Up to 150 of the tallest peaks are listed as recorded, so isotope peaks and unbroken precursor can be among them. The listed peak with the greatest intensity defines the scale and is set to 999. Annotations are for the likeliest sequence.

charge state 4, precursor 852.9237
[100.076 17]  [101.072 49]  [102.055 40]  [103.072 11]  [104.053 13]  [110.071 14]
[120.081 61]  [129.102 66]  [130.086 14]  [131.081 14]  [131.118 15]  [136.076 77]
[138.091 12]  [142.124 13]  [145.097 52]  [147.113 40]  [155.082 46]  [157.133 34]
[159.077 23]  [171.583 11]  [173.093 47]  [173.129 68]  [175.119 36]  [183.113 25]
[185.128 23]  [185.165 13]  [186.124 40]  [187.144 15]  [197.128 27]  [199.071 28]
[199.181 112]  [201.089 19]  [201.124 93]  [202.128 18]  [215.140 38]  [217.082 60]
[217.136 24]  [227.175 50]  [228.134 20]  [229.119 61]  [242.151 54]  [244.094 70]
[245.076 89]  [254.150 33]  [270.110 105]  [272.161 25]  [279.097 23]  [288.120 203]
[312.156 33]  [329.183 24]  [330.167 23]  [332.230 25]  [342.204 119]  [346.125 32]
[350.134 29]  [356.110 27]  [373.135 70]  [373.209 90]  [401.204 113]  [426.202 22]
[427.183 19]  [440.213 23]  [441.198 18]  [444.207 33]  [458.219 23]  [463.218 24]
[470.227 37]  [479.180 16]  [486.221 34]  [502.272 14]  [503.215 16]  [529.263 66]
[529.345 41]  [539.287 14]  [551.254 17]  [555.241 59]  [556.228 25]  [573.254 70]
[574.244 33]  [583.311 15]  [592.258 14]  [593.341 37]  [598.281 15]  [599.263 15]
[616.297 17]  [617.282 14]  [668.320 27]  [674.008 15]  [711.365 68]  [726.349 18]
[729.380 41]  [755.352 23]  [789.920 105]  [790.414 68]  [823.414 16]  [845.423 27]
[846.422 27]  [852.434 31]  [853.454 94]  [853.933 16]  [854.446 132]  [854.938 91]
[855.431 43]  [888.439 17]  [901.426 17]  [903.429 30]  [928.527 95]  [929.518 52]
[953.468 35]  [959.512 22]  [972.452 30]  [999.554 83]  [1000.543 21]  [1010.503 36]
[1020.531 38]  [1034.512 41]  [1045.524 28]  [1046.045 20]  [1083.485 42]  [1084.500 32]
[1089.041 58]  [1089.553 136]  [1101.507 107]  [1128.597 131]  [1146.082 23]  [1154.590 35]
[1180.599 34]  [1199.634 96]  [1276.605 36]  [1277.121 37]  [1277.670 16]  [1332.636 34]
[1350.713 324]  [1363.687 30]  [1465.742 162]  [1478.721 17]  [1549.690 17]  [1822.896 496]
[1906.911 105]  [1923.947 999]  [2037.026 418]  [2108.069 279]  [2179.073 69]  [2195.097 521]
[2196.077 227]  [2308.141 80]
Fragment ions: 147.113 [y1], 332.230 [y3], 593.341 [y5], 1180.599 [y10], 1350.713 [y12], 1465.742 [y13], 789.920 [y14^2], 1822.896 [y16], 1923.947 [y17], 2037.026 [y18], 2108.069 [y19], 2195.097 [y20], 1154.590 [y21^2], 173.093 [b2], 288.120 [b3], 401.204 [b4], 529.263 [b5], 616.297 [b6], 729.380 [b7], 1101.507 [b10], 129.102 [y1-18], 130.086 [y1-17], 1906.911 [y17-17], 953.468 [y17-18^2], 1010.503 [y18-17^2], 1045.524 [y19-18^2], 1089.041 [y20-18^2], 1146.082 [y21-17^2], 155.082 [b2-18], 270.110 [b3-18], 598.281 [b6-18], 599.263 [b6-17], 711.365 [b7-18], 145.097 [a2], 373.209 [a4], 131.081 [int SA-28], 157.133 [int AL-28], 159.077 [int SA], 173.129 [int SI-28], 183.113 [int SI-18], 185.128 [int AL], 186.124 [int GK], 187.144 [int LT-28], 197.128 [int LT-18], 199.071 [int TD-18], 201.124 [int SI], 215.140 [int LT], 217.082 [int TD], 229.119 [int DL], 242.151 [int LQ], 244.094 [int QD], 245.076 [int DE], 254.150 [int ISA-18], 272.161 [int ISA], 312.156 [int TDL-18], 329.183 [int LQS], 330.167 [int TDL], 346.125 [int TDE], 373.135 [int QDE], 444.207 [int DLQS], 486.221 [int IQDE], 101.072 [immonium Q], 102.055 [immonium E], 120.081 [immonium F], 202.128 [int SI isotope]
Peptide call: ATDLQSIQDEISALTDEIDGISNRTEFNGKK [high]
Calculated mass: 3407.6692 Da
Intensity explained: 65%
Backbone bonds with an ion: 19 of 30
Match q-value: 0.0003
Source protein: Flagellin (hag, P02968)
Protein positions: 106-136
Protein's organism: Bacillus subtilis

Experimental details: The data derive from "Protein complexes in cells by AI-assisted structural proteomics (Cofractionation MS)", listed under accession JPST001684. Derived from Bacillus subtilis subsp. subtilis str. 168. Experimental condition: strain: 168. Digestion enzyme: trypsin. The mass spectrometer used for acquisition was Q Exactive.